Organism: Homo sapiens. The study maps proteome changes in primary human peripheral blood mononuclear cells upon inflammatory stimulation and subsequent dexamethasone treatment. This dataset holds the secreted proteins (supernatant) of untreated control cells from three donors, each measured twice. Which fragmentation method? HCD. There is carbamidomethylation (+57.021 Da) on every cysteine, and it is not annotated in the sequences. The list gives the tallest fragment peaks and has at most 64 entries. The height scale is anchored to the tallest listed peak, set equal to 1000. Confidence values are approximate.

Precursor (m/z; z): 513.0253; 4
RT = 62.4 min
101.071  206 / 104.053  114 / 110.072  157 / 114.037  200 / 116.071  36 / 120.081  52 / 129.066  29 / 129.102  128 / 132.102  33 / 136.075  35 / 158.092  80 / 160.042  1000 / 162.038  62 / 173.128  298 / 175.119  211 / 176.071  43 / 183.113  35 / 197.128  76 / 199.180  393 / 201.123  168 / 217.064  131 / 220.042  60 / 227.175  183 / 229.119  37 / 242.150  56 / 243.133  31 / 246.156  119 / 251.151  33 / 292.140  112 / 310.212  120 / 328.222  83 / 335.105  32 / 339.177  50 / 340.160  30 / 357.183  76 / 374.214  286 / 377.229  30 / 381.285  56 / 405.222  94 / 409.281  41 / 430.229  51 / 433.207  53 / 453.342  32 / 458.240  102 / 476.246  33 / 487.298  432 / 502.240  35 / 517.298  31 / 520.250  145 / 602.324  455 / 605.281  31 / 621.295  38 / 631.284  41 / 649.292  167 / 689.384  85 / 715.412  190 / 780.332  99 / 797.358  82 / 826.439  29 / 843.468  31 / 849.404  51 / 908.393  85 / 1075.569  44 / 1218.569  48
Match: ILTVPGHLDEMQLDIQAR
Match confidence: secure, 99%
Modified residues: none | Precursor mass error: -0.2 ppm | Matched intensity: 61% | Bonds covered: 11 of 17 | Observed mass: 2048.072 Da | Stretches of unproven order: V4-L8, D9-E10
What each peak is:
* 101.071 = immonium Q
* 104.053 = immonium M
* 110.072 = immonium H
* 158.092 = y1-NH3
* 173.128 = TV-CO internal
* 175.119 = y1
* 183.113 = TV-H2O internal
* 197.128 = VP internal
* 199.180 = a2
* 201.123 = TV internal
* 227.175 = b2
* 229.119 = LD internal
* 242.150 = QL internal
* 246.156 = y2
* 251.151 = HL internal
* 292.140 = PGH internal
* 310.212 = b3-H2O
* 328.222 = b3
* 357.183 = y3-NH3
* 374.214 = y3
* 405.222 = PGHL internal
* 409.281 = b4-H2O
* 487.298 = y4
* 520.250 = PGHLD internal
* 602.324 = y5
* 649.292 = PGHLDE internal
* 715.412 = y6
* 826.439 = y7-NH3
* 843.468 = y7
* 1075.569 = b10
* 1218.569 = y10